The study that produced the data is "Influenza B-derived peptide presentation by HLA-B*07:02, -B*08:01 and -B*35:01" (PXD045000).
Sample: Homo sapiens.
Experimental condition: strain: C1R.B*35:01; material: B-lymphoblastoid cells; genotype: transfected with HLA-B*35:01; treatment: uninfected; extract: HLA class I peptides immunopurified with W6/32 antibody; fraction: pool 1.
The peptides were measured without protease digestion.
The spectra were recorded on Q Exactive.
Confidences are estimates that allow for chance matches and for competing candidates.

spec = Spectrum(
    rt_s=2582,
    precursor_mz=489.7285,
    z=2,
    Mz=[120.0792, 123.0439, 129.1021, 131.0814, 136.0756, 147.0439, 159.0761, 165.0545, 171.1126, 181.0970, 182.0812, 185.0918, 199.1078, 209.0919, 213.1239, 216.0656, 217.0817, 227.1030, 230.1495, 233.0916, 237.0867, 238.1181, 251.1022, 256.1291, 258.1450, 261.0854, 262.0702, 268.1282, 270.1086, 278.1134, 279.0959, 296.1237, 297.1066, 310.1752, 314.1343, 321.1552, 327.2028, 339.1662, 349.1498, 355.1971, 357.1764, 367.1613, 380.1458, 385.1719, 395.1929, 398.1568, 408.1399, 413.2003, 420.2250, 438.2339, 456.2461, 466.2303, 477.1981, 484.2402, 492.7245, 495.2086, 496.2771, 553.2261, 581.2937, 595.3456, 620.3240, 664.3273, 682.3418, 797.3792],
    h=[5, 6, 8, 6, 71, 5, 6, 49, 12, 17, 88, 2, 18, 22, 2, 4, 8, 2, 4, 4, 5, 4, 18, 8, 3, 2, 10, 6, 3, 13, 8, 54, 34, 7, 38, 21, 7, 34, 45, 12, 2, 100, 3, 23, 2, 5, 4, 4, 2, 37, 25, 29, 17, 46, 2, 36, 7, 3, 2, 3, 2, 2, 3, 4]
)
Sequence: EPSAVPTDY
Assignment confidence: secure
Mass error: +8.4 ppm
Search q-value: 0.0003
Organism: Homo sapiens
Measured neutral mass: 977.442 Da
Peaks accounted for: y1 = 182.0812 | y2 = 297.1066 | y3 = 398.1568 | y4 = 495.2086 | b2 = 227.1030 | b3 = 314.1343 | b4 = 385.1719 | b5 = 484.2402 | b6 = 581.2937 | b7 = 682.3418 | y2-H2O = 279.0959 | y3-H2O = 380.1458 | y4-H2O = 477.1981 | b2-H2O = 209.0919 | b3-H2O = 296.1237 | b4-H2O = 367.1613 | b5-H2O = 466.2303 | b7-H2O = 664.3273 | a2 = 199.1078 | a4 = 357.1764 | a5 = 456.2461 | SA-CO internal = 131.0814 | SA internal = 159.0761 | AV internal = 171.1126 | PS internal = 185.0918 | TD internal = 217.0817 | PSA-H2O internal = 238.1181 | PSA internal = 256.1291 | SAV internal = 258.1450 | PSAV internal = 355.1971 | VPTD internal = 413.2003 | immonium Y = 136.0756